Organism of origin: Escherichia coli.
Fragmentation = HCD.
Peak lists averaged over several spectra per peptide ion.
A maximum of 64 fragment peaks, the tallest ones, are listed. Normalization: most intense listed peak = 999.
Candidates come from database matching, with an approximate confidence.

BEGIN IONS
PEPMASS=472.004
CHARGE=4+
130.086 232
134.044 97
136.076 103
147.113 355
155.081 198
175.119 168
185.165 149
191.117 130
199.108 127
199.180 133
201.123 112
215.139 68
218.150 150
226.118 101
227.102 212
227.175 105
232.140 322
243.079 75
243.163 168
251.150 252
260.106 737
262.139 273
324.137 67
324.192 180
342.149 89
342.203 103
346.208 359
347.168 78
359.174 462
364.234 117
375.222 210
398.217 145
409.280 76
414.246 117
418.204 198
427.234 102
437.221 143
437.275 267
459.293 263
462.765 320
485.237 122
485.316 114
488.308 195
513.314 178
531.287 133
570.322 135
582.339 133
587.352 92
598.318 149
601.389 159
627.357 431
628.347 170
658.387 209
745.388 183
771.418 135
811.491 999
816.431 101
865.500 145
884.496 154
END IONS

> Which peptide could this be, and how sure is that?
{"LRGSVNPEC(cam)TLAQLGAAK": "99%"}

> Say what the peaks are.
130.09 y1-17, 147.11 y1, 201.12 y2-17, 218.15 y2, 346.21 y4, 414.25 b4, 427.23 b8(2+), 459.29 y5, 485.32 a5, 513.31 b5, 570.32 y6-17, 587.35 y6, 627.36 b6, 658.39 y7